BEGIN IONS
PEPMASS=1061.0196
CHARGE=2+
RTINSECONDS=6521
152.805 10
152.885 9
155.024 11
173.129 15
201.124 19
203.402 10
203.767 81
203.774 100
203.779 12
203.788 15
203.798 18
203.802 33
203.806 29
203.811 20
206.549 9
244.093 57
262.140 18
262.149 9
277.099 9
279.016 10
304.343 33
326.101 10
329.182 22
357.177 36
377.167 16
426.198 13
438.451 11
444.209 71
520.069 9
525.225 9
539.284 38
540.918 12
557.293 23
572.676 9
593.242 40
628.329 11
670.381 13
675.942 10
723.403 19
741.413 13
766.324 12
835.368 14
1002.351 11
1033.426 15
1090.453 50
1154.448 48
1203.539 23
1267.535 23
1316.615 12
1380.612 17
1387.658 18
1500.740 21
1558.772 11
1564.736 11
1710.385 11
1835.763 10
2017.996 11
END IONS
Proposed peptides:
1. SLQDIIAILGM[+15.9949]DELSEDDK, 0.99
Chemical formula: C89H149N21O36S; Theoretical neutral mass: 2120.0195 Da; Precursor error: +2.4 ppm; Matched intensity: 49%; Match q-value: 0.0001
Interpreted peaks:
- 262.140: y2
- 377.167: y3
- 593.242: y5
- 835.368: y7
- 1154.448: y10
- 1267.535: y11
- 1380.612: y12
- 1564.736: y14
- 201.124: b2
- 329.182: b3
- 444.209: b4
- 557.293: b5
- 670.381: b6
- 741.413: b7
- 1033.426: y9-CH4SO
- 1090.453: y10-CH4SO
- 1203.539: y11-CH4SO
- 1316.615: y12-CH4SO
- 1387.658: y13-CH4SO
- 1500.740: y14-CH4SO
- 426.198: b4-H2O
- 539.284: b5-H2O
- 723.403: b7-H2O
- 173.129: a2
- 357.177: int. LQD

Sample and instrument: Proteins were digested with trypsin. These spectra were measured on Q Exactive.